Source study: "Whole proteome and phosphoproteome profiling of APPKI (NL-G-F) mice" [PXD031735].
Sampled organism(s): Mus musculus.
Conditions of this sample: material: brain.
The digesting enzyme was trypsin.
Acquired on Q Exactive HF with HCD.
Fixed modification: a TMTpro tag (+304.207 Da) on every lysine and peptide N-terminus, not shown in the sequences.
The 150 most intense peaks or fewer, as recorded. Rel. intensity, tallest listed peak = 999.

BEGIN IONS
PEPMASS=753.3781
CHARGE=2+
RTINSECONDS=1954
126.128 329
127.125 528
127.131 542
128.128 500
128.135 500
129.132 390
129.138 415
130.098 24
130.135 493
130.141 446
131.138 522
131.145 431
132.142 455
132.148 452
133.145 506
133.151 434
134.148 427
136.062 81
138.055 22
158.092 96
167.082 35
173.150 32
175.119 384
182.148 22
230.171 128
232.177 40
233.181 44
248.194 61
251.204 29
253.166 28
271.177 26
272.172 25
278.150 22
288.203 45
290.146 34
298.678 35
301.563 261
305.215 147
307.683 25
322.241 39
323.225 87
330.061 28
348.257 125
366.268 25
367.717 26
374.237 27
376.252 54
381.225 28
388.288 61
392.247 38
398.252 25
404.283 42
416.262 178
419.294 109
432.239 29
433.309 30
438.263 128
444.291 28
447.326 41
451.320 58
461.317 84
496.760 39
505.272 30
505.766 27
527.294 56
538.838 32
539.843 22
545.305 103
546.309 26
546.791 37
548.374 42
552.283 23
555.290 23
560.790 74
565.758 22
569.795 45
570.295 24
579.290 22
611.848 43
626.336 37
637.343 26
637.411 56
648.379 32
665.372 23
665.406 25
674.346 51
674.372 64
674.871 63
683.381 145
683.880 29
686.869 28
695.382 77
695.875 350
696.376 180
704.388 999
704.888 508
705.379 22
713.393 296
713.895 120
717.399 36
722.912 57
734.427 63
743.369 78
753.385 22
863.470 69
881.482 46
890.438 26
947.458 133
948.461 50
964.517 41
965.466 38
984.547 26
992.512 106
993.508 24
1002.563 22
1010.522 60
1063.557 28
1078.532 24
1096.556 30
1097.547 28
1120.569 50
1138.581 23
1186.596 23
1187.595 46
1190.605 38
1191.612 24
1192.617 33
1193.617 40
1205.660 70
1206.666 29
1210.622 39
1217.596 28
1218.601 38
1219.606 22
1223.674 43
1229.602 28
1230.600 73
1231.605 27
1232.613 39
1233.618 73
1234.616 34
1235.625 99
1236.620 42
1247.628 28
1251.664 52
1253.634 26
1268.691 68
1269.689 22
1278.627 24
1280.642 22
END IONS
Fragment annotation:
126.128 → reporter
127.125 → reporter
127.131 → reporter
128.128 → reporter
128.135 → reporter
129.132 → reporter
129.138 → reporter
130.135 → reporter
130.141 → reporter
131.138 → reporter
131.145 → reporter
132.142 → reporter
132.148 → reporter
133.145 → reporter
133.151 → reporter
134.148 → reporter
158.092 → y1-NH3
175.119 → y1
271.177 → y2-NH3
288.203 → y2
305.215 → cleaved tag
367.717 → b4-H3PO4²⁺
398.252 → y3-H2O
416.262 → y3
432.239 → b5-H3PO4²⁺
461.317 → b1
496.760 → b6-H3PO4²⁺
527.294 → y4-H2O
545.305 → y4
546.309 → y4 iso1
560.790 → b7-H3PO4²⁺
637.411 → a3
648.379 → b3-NH3
665.406 → b3
674.346 → y5
704.388 → p-H3PO4²⁺
704.888 → p-H3PO4²⁺ iso1
734.427 → b4-H3PO4
743.369 → y6-H3PO4
863.470 → b5-H3PO4
890.438 → y7-H3PO4
947.458 → y8-H3PO4
948.461 → y8-H3PO4 iso1
992.512 → b6-H3PO4
993.508 → b6-H3PO4 iso1
1120.569 → b7-H3PO4
Peptide candidates:
#1 RGFS(ph)EEQLR, secure
Modified residues: phosphorylation on S4
Formula: C55[13C]7H102N17[15N]2O22P
Calculated mass: 1504.7360 Da
Precursor error: +3.7 ppm
Matched intensity: 67%
Backbone bonds with an ion: 7 of 8
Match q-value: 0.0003
Source protein: Transgelin-3 (Tagln3, Q9R1Q8)